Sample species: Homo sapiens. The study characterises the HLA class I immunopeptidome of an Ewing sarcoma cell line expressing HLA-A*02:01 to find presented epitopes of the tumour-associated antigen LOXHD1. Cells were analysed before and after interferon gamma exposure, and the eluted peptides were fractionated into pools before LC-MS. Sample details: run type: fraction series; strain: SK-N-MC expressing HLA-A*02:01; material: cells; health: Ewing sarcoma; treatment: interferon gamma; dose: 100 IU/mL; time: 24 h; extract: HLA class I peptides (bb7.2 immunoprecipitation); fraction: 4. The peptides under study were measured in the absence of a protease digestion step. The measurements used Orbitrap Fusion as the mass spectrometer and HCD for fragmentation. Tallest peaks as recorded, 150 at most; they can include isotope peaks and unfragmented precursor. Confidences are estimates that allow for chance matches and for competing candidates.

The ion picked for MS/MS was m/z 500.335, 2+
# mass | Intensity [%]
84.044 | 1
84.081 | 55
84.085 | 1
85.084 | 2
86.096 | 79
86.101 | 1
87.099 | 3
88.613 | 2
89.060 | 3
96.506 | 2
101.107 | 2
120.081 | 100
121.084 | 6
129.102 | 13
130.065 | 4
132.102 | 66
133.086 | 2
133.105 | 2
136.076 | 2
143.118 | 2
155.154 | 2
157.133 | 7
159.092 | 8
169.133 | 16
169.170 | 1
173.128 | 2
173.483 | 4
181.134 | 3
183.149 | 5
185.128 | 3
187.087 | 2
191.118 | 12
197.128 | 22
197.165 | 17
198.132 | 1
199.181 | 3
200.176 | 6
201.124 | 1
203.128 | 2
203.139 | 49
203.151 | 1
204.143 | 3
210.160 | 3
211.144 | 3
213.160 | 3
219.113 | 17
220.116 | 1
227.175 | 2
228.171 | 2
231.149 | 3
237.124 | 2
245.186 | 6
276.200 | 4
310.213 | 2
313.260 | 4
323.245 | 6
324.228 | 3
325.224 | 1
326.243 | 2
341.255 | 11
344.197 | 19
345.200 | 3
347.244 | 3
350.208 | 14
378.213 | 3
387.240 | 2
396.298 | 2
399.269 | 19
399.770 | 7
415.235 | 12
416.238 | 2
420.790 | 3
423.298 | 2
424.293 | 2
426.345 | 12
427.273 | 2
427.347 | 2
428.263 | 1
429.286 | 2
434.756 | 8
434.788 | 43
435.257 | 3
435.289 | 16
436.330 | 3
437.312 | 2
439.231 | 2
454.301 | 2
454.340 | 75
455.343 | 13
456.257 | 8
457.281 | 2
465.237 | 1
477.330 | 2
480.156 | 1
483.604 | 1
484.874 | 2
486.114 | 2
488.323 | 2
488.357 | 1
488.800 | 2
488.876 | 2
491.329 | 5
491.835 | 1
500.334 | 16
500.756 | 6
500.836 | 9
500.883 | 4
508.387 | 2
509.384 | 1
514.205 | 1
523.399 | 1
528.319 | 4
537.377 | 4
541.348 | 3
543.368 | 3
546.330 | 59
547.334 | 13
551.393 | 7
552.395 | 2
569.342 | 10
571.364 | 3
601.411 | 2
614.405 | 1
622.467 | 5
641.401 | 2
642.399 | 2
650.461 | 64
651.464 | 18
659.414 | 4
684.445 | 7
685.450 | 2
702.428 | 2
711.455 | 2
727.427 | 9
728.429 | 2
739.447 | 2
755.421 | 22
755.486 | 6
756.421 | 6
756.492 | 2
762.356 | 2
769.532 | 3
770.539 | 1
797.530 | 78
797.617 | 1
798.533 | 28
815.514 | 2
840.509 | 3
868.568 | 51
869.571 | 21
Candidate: KVLIPVFAL (prob. 99%)
Mods: none | Elemental formula: C51H86N10O10 | Theoretical neutral mass: 998.6528 Da | Cleavages seen: 7 of 8 | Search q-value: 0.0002 | Taxon: Homo sapiens | Order taken from the database: K1-V2
Peaks accounted for:
* 120.081 = imm(F)
* 86.096 = imm(L/I)
* 797.530 = b7
* 454.340 = b4
* 132.102 = y1
* 650.461 = b6
* 546.330 = y5
* 84.081 = imm(K-NH3)
* 868.568 = b8
* 203.139 = y2
* 434.788 = b8(2+)
* 798.533 = b7+i
* 197.128 = internal-PV
* 869.571 = b8+i
* 344.197 = internal-PVF
* 399.269 = b7(2+)
* 651.464 = b6+i
* 219.113 = internal-FA
* 500.334 = precursor(2+)
* 435.289 = b8(2+)+i
* 169.133 = internal-PV-CO
* 350.208 = y3
* 547.334 = y5+i
* 455.343 = b4+i
* 415.235 = internal-PVFA
* 191.118 = internal-FA-CO
* 426.345 = a4
* 341.255 = b3
* 500.836 = precursor(2+)+i
* 551.393 = b5
* 399.770 = b7(2+)+i
* 121.084 = imm(F)+i
* 200.176 = a2
* 323.245 = b3-H2O
* 622.467 = a6
* 491.329 = precursor-H2O(2+)
* 313.260 = a3
* 276.200 = b5(2+)
* 659.414 = y6
* 213.160 = internal-VL
* 211.144 = b2-NH3
* 199.181 = internal-LI-CO
* 769.532 = a7
* 436.330 = b4-H2O
* 345.200 = internal-PVF+i
* 324.228 = b3-NH3
* 185.128 = y2-H2O
* 204.143 = y2+i
* 87.099 = imm(L/I)+i
* 210.160 = b2-H2O
* 310.213 = internal-IPV
* 227.175 = internal-LI
* 133.105 = y1+i
* 228.171 = b2
* 416.238 = internal-PVFA+i
* 427.347 = a4+i
* 101.107 = a1
* 457.281 = internal-IPVF
* 85.084 = imm(K-NH3)+i
* 423.298 = internal-VLIP
* 437.312 = b4-NH3
* 552.395 = b5+i
* 326.243 = internal-VLI
* 198.132 = internal-PV+i
* 770.539 = a7+i
* 491.835 = precursor-H2O(2+)+i
* 523.399 = a5
* 220.116 = internal-FA+i